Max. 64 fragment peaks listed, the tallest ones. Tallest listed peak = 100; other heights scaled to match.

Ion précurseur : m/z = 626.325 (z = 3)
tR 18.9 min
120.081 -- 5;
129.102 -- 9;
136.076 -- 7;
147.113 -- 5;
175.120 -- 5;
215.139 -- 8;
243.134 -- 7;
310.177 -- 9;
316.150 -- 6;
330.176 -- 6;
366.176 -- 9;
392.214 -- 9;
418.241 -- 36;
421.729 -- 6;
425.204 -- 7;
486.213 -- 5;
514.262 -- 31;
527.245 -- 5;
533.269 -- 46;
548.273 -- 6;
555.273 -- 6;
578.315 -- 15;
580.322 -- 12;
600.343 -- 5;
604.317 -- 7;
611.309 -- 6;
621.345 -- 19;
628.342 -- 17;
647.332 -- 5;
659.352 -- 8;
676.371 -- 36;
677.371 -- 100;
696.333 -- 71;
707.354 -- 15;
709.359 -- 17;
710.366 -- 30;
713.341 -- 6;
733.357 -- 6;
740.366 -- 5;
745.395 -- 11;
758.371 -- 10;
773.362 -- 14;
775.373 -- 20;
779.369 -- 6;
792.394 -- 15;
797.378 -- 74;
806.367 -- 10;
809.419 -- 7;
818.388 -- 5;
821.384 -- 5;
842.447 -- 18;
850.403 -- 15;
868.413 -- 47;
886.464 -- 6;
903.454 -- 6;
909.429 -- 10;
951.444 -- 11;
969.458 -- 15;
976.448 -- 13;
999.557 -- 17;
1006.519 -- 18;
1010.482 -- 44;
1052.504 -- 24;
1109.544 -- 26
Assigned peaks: 147.113 y1; 392.214 y4; 578.315 y6; 707.354 y7; 909.429 y8; 1010.482 y9; 1109.544 y10; 555.273 y10(2+); 818.388 y15(2+); 621.345 b6; 129.102 y1-H2O; 604.317 b6-NH3; 120.081 imm F
Proposed peptides:
#1 KLGANHFVTW(ox)ESVTSGK: fairly high, 90%
PTMs: oxidation on W10 | Monoisotopic mass: 1875.9479 Da | Backbone bonds with an ion: 9 of 16 | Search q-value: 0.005 | Measured neutral mass: 1875.953 Da | Residues whose order the peaks leave open: K1-L2, G3-H6, S12-V13, T14-G16

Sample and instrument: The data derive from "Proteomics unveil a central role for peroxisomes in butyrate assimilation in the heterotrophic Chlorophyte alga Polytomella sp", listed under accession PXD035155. The sample was sourced from Polytomella sp. SAG 198.80. The sample: strain: SAG 198.80; material: cells; medium: HBP medium with butyrate (1 gC/L); time: exponential growth phase. Proteins were proteolysed with trypsin. Data acquired on Q Exactive HF.